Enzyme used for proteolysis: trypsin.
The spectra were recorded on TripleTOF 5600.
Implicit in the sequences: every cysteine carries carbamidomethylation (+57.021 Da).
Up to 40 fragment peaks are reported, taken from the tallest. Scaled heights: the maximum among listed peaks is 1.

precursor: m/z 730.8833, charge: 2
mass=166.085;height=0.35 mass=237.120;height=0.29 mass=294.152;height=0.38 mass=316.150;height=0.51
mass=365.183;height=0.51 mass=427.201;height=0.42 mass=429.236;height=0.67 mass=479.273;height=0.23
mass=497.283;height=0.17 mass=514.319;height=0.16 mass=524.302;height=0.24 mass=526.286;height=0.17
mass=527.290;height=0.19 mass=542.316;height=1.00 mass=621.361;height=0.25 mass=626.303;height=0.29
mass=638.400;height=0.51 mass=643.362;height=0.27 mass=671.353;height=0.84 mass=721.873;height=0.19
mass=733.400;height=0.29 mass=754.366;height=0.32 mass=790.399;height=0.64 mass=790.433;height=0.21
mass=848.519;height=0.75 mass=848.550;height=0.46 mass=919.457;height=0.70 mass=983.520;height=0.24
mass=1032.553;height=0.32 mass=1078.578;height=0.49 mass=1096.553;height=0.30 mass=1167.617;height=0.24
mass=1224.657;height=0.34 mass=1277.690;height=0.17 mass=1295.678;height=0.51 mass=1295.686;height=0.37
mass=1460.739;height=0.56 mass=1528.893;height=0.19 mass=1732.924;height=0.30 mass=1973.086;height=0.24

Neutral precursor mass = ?
1459.752 Da. Working: subtract the proton mass 1.00728 from the m/z, then multiply by 2.

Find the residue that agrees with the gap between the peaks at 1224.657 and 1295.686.
A gap of 71.029 fits alanine (A), residue mass 71.037.

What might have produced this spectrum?
TDVLLEGGPTLAGAF
Estimated probability: 0.99
Other possibilities: none

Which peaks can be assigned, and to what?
{"166.085": "y1", "237.120": "y2", "294.152": "y3", "316.150": "b3", "365.183": "y4", "429.236": "b4", "514.319": "a5", "524.302": "b5-H2O", "542.316": "b5", "643.362": "a6", "671.353": "b6", "721.873": "parent-H2O 2+", "733.400": "y8", "790.399": "y9", "919.457": "y10", "983.520": "b10", "1032.553": "y11", "1078.578": "b11-H2O", "1096.553": "b11", "1167.617": "b12", "1224.657": "b13", "1277.690": "b14-H2O", "1295.686": "b14"}

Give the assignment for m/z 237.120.
m/z: 237.120 | Ion: y2 | Description: the last 2 residues (AF), charge 1+

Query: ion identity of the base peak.
Ion b5 is the peak at m/z 542.316: the first 5 residues (TDVLL), charge 1+.

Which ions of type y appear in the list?
y1, y2, y3, y4, y8, y9, y10 and y11.

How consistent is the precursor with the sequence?
Referenced to the computed m/z of 730.8852, the error is -2.6 ppm.